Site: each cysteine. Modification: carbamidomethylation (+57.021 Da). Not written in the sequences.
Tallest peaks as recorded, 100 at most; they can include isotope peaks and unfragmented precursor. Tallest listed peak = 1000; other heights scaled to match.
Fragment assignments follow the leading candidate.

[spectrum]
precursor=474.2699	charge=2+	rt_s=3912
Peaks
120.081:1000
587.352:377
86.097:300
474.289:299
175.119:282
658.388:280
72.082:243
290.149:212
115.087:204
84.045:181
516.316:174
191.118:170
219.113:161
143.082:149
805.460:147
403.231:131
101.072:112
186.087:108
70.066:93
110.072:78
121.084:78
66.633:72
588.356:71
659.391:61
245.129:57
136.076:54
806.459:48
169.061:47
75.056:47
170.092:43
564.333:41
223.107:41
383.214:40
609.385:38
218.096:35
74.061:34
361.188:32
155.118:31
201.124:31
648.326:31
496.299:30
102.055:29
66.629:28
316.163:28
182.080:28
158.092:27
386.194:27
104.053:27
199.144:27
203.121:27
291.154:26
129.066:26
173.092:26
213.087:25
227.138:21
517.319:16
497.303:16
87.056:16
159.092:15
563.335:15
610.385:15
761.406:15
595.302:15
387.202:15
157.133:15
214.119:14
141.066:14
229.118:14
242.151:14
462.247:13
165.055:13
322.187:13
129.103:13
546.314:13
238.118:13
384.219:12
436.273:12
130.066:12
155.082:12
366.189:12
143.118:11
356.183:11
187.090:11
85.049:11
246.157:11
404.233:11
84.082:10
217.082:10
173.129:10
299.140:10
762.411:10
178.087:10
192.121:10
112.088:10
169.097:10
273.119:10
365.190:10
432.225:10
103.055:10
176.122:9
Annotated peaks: 175.119 = y1 +R | 403.231 = y3 +ID | 516.316 = y4 +L | 587.352 = y5 +A | 805.460 = y7 +FA | 143.082 = b2 +AA | 290.149 = b3 +F | 361.188 = b4 +A | 432.225 = b5 +A | 658.388 = b7 +LI | 158.092 = y1-NH3 | 273.119 = y2-NH3 | 115.087 = a2 | 404.233 = a5 | 191.118 = int AF-CO | 201.124 = int ID-CO | 219.113 = int AF | 229.118 = int ID | 86.097 = immonium L/I | 112.088 = immonium R-NH3 | 120.081 = immonium F | 121.084 = immonium F isotope | 176.122 = y1 isotope | 192.121 = int AF-CO isotope | 291.154 = b3 isotope | 517.319 = y4 isotope | 588.356 = y5 isotope | 659.391 = b7 isotope | 806.459 = y7 isotope
Putative peptide: AAFAALIDR
Assignment confidence: 0.99
Alternatives: nothing close
Mods: none; Error: +1.7 ppm; Backbone bonds with an ion: 7 of 8; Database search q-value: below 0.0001; From protein: Uroporphyrinogen decarboxylase (hemE, A1B852); Location: 173-181; Measured neutral mass: 946.525 Da; Residues the ladder does not order: none

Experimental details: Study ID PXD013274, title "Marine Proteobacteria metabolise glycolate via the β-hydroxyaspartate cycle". The material is from Paracoccus denitrificans PD1222. Sample details: strain: PD1222; material: cells; time: mid-exponential phase; extract: SDS lysate, tryptic peptides (SP3). The proteins were cleaved with trypsin. Spectrometer: Q Exactive.